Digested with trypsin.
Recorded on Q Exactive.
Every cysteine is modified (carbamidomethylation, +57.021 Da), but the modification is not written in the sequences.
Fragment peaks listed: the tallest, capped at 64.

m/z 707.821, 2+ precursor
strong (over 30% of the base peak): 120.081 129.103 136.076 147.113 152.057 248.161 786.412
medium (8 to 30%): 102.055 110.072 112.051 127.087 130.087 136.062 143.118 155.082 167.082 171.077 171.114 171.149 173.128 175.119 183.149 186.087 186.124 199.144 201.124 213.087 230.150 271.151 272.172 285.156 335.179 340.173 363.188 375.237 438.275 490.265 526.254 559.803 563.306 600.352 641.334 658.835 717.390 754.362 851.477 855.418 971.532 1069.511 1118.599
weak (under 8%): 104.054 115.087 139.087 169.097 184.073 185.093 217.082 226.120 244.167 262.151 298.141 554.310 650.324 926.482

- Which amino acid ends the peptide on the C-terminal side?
  Lysine (K).

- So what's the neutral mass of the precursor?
  Result 1413.627 Da; calc: (m/z − 1.00728) × 2.

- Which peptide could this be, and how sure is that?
  RNS(+79.97)WIDTVDTK
Probability: 99%
Other possibilities: none found

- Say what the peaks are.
  147.113 y1 +K | 248.161 y2 +T | 363.188 y3 +D | 563.306 y5 +TV | 271.151 b2 +RN | 129.103 y1-H2O | 130.087 y1-NH3 | 230.150 y2-H2O | 340.173 b3-H3PO4 | 526.254 b4-H3PO4 | 754.362 b6-H3PO4 | 855.418 b7-H3PO4 | 1069.511 b9-H3PO4 | 658.835 precursor-H3PO4++

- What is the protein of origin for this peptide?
  CASTOR ACT domain-containing protein (NCU09541, Q7S2C0), residues 307 to 317.

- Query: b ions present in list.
  b2.

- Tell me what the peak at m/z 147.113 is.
  Assignment for m/z 147.113: y1, i.e. the last residue (K), charge 1+.